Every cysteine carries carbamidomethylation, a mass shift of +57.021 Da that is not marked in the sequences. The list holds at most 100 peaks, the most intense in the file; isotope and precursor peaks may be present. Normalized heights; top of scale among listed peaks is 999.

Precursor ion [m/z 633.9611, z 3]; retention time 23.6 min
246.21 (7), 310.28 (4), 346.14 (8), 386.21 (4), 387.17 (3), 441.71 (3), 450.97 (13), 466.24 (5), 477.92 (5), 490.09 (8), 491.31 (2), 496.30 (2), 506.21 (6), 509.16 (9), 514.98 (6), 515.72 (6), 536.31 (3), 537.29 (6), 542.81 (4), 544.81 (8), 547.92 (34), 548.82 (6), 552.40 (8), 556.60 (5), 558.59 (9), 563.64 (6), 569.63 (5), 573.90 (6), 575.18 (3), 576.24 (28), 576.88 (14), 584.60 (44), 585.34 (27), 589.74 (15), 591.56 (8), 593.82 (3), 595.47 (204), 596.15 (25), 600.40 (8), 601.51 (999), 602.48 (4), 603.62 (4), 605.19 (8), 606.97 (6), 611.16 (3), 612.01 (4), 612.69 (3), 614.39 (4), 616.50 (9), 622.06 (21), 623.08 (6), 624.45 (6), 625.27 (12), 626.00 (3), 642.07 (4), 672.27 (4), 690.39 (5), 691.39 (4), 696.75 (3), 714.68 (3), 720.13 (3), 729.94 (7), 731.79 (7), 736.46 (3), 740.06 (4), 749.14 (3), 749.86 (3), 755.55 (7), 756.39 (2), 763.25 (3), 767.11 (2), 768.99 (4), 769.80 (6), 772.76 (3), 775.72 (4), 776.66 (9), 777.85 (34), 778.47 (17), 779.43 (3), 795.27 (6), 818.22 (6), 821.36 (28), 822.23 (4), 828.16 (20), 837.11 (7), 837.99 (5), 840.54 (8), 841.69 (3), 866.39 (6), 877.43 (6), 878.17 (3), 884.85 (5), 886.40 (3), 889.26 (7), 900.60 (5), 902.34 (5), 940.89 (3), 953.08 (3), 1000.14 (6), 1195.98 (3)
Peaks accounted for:
- 777.85: y14++
- 821.36: y15++
- 547.92: y15+++
- 601.51: precursor-H3PO4+++
Putative IDs: {"(ac)-SESGS(ph)KSSQPLASKQEK": "20%", "(ac)-SESGSKSSQPLAS(ph)KQEK": "20%", "(ac)-SESGSKSS(ph)QPLASKQEK": "20%", "(ac)-SESGSKS(ph)SQPLASKQEK": "20%"}
Observed mass: 1898.861 Da

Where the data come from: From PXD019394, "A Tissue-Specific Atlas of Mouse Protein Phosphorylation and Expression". Species: Mus musculus. Experimental condition: run type: fraction series; material: testis; extract: phosphopeptides, SCX-IMAC enrichment; fraction: 8. The sample was digested using trypsin. Which instrument and fragmentation? LTQ Orbitrap and CID. The fragment scans are low resolution (about ±0.5 m/z).